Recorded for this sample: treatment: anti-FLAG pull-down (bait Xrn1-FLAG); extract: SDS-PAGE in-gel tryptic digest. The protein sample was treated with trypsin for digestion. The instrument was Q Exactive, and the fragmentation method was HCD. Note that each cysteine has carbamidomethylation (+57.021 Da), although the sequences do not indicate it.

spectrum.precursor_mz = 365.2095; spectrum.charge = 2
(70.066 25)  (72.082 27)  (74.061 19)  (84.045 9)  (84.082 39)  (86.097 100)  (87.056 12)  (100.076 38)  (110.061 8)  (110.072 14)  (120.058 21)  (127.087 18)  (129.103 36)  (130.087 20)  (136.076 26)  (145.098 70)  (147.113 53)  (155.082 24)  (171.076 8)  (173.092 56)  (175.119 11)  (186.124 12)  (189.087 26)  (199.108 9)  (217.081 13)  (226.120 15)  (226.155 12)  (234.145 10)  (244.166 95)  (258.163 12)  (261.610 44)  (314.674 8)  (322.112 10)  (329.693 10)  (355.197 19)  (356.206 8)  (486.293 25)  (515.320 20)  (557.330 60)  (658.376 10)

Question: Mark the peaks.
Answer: [(147.113, "y1"), (244.166, "y2"), (486.293, "y4"), (557.330, "y5"), (658.376, "y6"), (329.693, "y6^2"), (173.092, "b2"), (129.103, "y1-18"), (130.087, "y1-17"), (226.155, "y2-18"), (355.197, "y3-18"), (155.082, "b2-18"), (226.120, "b3-18"), (145.098, "a2"), (356.206, "precursor-18^2"), (70.066, "imm. P"), (74.061, "imm. T"), (84.045, "imm. E-18"), (84.082, "imm. K-17"), (86.097, "imm. L/I")]

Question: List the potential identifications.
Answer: ATALEPK (99%)

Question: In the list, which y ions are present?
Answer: y1, y2, y4, y5 and y6.

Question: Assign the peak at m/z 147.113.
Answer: The ion observed at m/z 147.113 is y1. It represents the last residue (K), charge 1+.